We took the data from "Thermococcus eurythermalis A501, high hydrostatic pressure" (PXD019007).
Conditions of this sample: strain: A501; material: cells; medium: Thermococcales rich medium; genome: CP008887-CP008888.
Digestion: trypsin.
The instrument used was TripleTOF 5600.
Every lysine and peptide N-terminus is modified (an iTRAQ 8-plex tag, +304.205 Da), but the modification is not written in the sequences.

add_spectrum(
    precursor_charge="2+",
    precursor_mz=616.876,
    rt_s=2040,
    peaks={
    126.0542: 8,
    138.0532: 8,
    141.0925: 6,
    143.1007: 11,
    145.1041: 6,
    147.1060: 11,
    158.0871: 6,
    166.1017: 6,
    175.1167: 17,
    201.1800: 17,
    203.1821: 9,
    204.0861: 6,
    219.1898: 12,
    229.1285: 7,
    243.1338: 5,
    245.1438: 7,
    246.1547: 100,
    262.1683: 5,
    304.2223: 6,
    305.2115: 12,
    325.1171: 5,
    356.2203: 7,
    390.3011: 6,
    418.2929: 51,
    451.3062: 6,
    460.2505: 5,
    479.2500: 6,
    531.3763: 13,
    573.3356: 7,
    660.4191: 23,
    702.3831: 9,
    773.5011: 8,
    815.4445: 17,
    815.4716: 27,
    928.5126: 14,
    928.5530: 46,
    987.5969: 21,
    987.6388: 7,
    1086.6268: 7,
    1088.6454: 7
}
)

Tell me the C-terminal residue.
Arginine, written R.

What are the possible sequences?
IIEIVDAR
Estimated confidence: 99%

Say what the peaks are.
m/z 175.1167: y1
m/z 229.1285: y2-NH3
m/z 243.1338: IE internal
m/z 246.1547: y2
m/z 305.2115: intact tag
m/z 390.3011: a1
m/z 418.2929: b1
m/z 460.2505: y4
m/z 531.3763: b2
m/z 573.3356: y5
m/z 660.4191: b3
m/z 702.3831: y6
m/z 773.5011: b4
m/z 815.4716: y7
m/z 987.5969: b6

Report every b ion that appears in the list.
b1, b2, b3, b4 and b6.

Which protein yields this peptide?
DNA-directed RNA polymerase subunit Rpo1C (rpo1C, A0A097QU57), residues 101 to 108.

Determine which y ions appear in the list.
y1, y2, y4, y5, y6 and y7.

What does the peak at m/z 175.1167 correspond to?
The ion observed at m/z 175.1167 is y1. It represents the last residue (R), charge 1+.